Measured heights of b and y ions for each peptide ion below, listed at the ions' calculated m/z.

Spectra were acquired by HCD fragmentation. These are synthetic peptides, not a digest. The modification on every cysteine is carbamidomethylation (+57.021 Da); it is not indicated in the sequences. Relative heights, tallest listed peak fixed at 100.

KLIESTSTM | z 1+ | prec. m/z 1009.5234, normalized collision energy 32
242.186 27 b2,
251.106 33 y2,
355.270 100 b3,
484.313 96 b4,
571.345 68 b5,
672.393 70 b6,
759.425 59 b7,
768.344 18 y7,
860.472 83 b8

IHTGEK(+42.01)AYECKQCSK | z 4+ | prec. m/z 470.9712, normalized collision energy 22
251.150 5 b2,
269.635 3 b5^2,
352.198 2 b3,
354.687 27 b6^2,
368.160 7 y8^3,
390.206 9 b7^2,
391.839 4 y9^3,
405.683 6 y6^2,
409.219 2 b4,
448.541 17 y10^3,
470.205 11 y7^2,
522.234 1 y4,
538.262 10 b5,
544.245 4 y13^3,
551.736 70 y8^2,
587.255 100 y9^2,
589.931 2 y14^3,
672.308 8 y10^2,
708.367 8 b6,
779.405 3 b7,
810.360 1 y6

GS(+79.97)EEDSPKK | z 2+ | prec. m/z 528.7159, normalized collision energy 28
147.113 100 y1,
275.208 15 y2,
354.070 12 b3,
372.261 42 y3,
416.706 19 y7^2,
459.293 97 y4,
574.320 59 y5,
703.362 98 y6,
832.405 21 y7

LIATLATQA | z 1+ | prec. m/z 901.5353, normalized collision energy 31
218.114 20 y2,
227.175 43 b2,
298.213 41 b3,
319.161 24 y3,
390.198 9 y4,
399.260 100 b4,
503.282 9 y5,
512.344 32 b5,
583.381 21 b6,
684.429 7 b7

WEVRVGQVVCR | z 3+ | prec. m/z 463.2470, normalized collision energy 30
175.119 5 y1,
316.129 2 b2,
335.150 5 y2,
434.218 9 y3,
487.272 3 y8^2,
533.286 6 y4,
536.806 56 y9^2,
601.327 100 y10^2,
718.366 4 y6,
817.435 3 y7,
855.447 1 b7

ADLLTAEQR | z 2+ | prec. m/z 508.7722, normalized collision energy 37
175.119 13 y1,
187.071 14 b2,
300.155 25 b3,
303.178 31 y2,
432.220 8 y3,
503.257 29 y4,
604.305 100 y5,
717.389 44 y6,
830.473 11 y7,
945.500 2 y8

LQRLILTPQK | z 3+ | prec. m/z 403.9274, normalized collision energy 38
147.113 19 y1,
186.616 5 y3^2,
199.629 14 b3^2,
242.150 7 b2,
256.171 5 b4^2,
275.171 22 y2,
312.713 3 b5^2,
372.224 94 y3,
398.251 100 b3,
473.272 20 y4,
511.335 67 b4,
586.356 4 y5,
624.419 61 b5,
699.440 2 y6,
737.503 12 b6,
838.551 2 b7

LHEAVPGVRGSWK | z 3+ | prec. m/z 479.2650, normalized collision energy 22
147.113 4 y1,
251.150 42 b2,
380.193 8 b3,
443.748 19 y8^2,
451.230 2 b4,
493.283 6 y9^2,
528.801 15 y10^2,
550.298 4 b5,
552.301 1 b11^2,
593.322 100 y11^2,
645.341 7 b12^2,
661.852 5 y12^2,
886.489 8 y8

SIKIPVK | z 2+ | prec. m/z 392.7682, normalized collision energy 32
147.113 32 y1,
201.123 8 b2,
246.181 7 y2,
270.181 3 b5^2,
292.710 7 y5^2,
329.218 6 b3,
343.234 100 y3,
349.252 5 y6^2,
442.302 28 b4,
456.318 19 y4,
539.355 5 b5,
584.413 27 y5,
638.424 2 b6

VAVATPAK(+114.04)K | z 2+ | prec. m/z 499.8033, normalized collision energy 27
147.113 4 y1,
171.113 58 b2,
270.181 37 b3,
279.174 6 y4^2,
329.698 11 y5^2,
341.218 12 b4,
365.216 2 y6^2,
389.251 5 y2,
414.751 15 y7^2,
442.266 9 b5,
450.269 5 y8^2,
460.288 4 y3,
557.341 100 y4,
658.388 52 y5,
729.425 80 y6,
828.494 40 y7,
852.494 2 b8,
899.531 12 y8

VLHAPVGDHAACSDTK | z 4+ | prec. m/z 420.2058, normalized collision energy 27
147.113 19 y1,
175.613 2 b3^2,
211.132 5 b4^2,
213.160 3 b2,
248.160 100 y2,
259.658 13 b5^2,
309.500 3 b9^3,
333.179 2 b10^3,
350.219 42 b3,
363.187 4 y3,
419.856 5 y12^3,
421.256 37 b4,
445.195 22 y8^2,
450.219 12 y4,
463.746 8 b9^2,
489.221 15 y14^3,
499.264 11 b10^2,
502.709 4 y9^2,
518.309 15 b5,
526.916 16 y15^3,
531.219 60 y10^2,
534.783 13 b11^2,
580.754 15 y11^2,
610.250 16 y5,
614.798 4 b12^2,
629.280 29 y12^2,
664.799 25 y13^2,
681.287 30 y6,
752.324 21 y7,
789.425 4 b8,
889.383 4 y8,
1061.432 3 y10,
1160.500 2 y11